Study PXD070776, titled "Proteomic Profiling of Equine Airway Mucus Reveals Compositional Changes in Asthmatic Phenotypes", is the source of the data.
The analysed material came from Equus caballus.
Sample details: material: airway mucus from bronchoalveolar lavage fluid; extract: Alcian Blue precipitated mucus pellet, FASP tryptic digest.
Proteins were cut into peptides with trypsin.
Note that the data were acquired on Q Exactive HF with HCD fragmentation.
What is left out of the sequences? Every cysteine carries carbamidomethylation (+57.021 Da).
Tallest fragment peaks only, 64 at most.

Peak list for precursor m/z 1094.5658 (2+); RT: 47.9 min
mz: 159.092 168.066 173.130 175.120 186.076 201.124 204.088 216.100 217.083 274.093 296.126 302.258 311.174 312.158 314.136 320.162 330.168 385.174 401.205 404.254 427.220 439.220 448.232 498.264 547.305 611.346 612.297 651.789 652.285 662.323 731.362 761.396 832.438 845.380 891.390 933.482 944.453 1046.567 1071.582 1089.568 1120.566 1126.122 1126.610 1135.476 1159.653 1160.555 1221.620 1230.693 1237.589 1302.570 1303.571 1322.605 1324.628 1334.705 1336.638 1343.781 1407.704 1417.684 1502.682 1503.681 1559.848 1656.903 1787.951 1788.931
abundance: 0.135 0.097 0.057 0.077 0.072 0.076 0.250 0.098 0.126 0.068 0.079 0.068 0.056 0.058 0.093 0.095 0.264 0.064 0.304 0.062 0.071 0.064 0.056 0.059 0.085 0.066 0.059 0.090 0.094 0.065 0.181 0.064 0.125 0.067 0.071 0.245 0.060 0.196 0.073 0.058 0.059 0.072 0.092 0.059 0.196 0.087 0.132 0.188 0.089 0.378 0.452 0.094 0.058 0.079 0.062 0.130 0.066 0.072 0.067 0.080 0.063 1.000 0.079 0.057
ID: SELAMPSELALLTAVDVWSR
Posterior probability: 0.90
PTMs: none
Molecular formula: C97H158N24O31S
Monoisotopic mass: 2187.1246 Da
Explained intensity: 49%
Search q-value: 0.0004
Protein match: Galectin-3-binding protein (LGALS3BP, A0A3Q2I8H8)
Protein's organism: Equus caballus
Observed mass: 2187.117 Da
Order not shown by the fragments: S1-E2, S7-E8, W18-S19
Interpreted peaks:
175.12 y1
448.23 y3
547.31 y4
662.32 y5
761.40 y6
832.44 y7
933.48 y8
1046.57 y9
1159.65 y10
1230.69 y11
1343.78 y12
1559.85 y14
1656.90 y15
1787.95 y16
217.08 b2
330.17 b3
401.21 b4
845.38 b8
312.16 b3-H2O
296.13 int PSE-H2O
314.14 int PSE
427.22 int PSEL
611.35 int PSELAL
159.09 imm(W)